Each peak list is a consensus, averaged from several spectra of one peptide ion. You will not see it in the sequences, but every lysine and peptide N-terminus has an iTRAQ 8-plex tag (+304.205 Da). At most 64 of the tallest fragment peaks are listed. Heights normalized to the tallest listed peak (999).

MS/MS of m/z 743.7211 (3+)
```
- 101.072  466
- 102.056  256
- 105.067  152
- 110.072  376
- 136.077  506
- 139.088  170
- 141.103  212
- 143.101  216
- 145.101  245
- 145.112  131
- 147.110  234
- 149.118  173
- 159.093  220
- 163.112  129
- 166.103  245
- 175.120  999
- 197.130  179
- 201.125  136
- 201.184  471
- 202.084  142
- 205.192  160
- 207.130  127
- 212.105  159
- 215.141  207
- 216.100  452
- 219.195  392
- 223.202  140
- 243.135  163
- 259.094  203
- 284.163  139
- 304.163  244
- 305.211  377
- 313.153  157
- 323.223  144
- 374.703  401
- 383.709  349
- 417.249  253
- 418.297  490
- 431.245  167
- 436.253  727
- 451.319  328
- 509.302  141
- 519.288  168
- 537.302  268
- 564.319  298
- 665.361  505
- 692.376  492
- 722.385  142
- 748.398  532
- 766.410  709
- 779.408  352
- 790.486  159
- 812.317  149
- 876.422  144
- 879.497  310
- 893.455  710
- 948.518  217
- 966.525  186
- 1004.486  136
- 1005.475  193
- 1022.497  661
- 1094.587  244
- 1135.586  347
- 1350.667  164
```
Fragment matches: y1+ +R = 175.120; y2+ +E = 304.163; y3+ +I = 417.249; y4+ +F = 564.319; y6+ +GA = 692.376; y7+ +S = 779.408; y8+ +N = 893.455; y9+ +E = 1022.497; y10+ +L = 1135.586; y12+ +SQ = 1350.667; b1+ +M = 436.253; b2+ +T = 537.302; b3+ +Q = 665.361; b4+ +T = 766.410; b5+ +L = 879.497; b6+ +S = 966.525; b7+ +Q = 1094.587; y8-NH3+ = 876.422; y9-H2O+ = 1004.486; y9-NH3+ = 1005.475; b2-H2O+ = 519.288; b4-H2O+ = 748.398; b6-H2O+ = 948.518; a2+ = 509.302; TL-H2O internal = 197.130; LS internal = 201.125; NS internal = 202.084; TL internal = 215.141; SQ internal = 216.100; LE internal = 243.135; Q immonium = 101.072; E immonium = 102.056; tag ion = 305.211
Rank 1: MTQTLSQLENSGAFIER
Match probability: 99%
Close rivals: none in contention
Modifications: only the fixed ones
Source protein: Glycine dehydrogenase (decarboxylating) (gcvP, P33195)
Protein positions: 1-17
Residues whose order the peaks leave open: G12-A13

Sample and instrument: Sampled organism(s): Escherichia coli. The data were collected using HCD fragmentation.